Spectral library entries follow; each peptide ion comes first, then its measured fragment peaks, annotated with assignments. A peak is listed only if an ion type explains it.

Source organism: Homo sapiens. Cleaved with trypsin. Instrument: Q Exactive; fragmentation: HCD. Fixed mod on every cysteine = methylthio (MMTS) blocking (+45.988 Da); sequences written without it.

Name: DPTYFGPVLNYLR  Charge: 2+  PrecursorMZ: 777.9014
'1078.600','100' "y9"
'931.535','95' "y8"
'296.124','56' "b3-H2O"
'874.513','46' "y7"
'314.134','33' "b3"
'1241.668','27' "y10"
'459.188','12' "b4-H2O"
'136.075','12' "immonium Y"
'185.092','11' "a2"
'213.087','10' "b2"
'449.202','9' "a4"
'1342.729','9' "y11"
'678.386','9' "y5"
'565.310','8' "y4"
'237.123','5' "int(TY-CO)"
'278.113','5' "int(NY)"
'624.259','5' "b5"
'120.081','5' "immonium F"
'175.119','4' "y1"
'199.107','4' "int(PT)"
'195.076','4' "b2-H2O"
'437.761','4' "y7++"
'265.117','3' "int(TY)"
'477.196','3' "b4"
'197.129','2' "int(PV)"
Confidence: 99%

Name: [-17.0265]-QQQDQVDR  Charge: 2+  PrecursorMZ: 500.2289
'175.119','100' "y1"
'84.045','78' "a1"
'240.097','62' "b2"
'290.146','53' "y2"
'101.071','46' "immonium Q"
'72.082','45' "immonium V"
'389.216','37' "y3"
'632.300','33' "y5"
'517.273','28' "y4"
'244.093','25' "int(QD)"
'371.678','11' "y6-H2O++"
'112.087','9' "immonium R-NH3"
'212.102','9' "a2"
'158.092','8' "y1-NH3"
Confidence: 99%

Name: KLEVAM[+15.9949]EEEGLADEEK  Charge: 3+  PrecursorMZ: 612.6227
'761.366','100' "y7"
'591.261','94' "y5"
'890.409','57' "y8"
'541.334','56' "b5"
'520.224','49' "y4"
'817.411','42' "b7"
'129.102','37' "y1-H2O"
'688.368','29' "b6"
'387.187','27' "y3-H2O"
'470.297','26' "b4"
'872.396','26' "y8-H2O"
'276.155','26' "y2"
'704.346','24' "y6"
'624.371','23' "b6-CH4SO"
'241.080','23' "int(EE-H2O)"
'405.198','21' "y3"
'258.145','20' "y2-H2O"
'259.094','19' "int(EE)"
'1132.519','18' "b10"
'371.229','18' "b3"
'946.450','18' "b8"
'277.085','15' "int(M[+15.9949]E)"
'753.412','12' "b7-CH4SO"
'147.113','12' "y1"
'1019.447','11' "y9"
'316.113','11' "int(EEG)"
'187.071','11' "int(EG)"
'243.134','10' "int(LE)"
Confidence: 99%

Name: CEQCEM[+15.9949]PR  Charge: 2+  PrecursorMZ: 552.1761
'251.051','100' "a2"
'272.171','91' "y2"
'633.247','76' "y5-CH4SO"
'101.071','69' "immonium Q"
'102.055','65' "immonium E"
'761.306','63' "y6-CH4SO"
'84.045','61' "immonium E-H2O"
'697.242','52' "y5"
'279.046','41' "b2"
'122.009','29' "a1"
'255.144','29' "y2-NH3"
'175.118','26' "y1"
'548.249','24' "y4"
'404.149','22' "y6-H2O++"
'825.309','21' "y6"
'484.251','21' "y4-CH4SO"
Confidence: 99%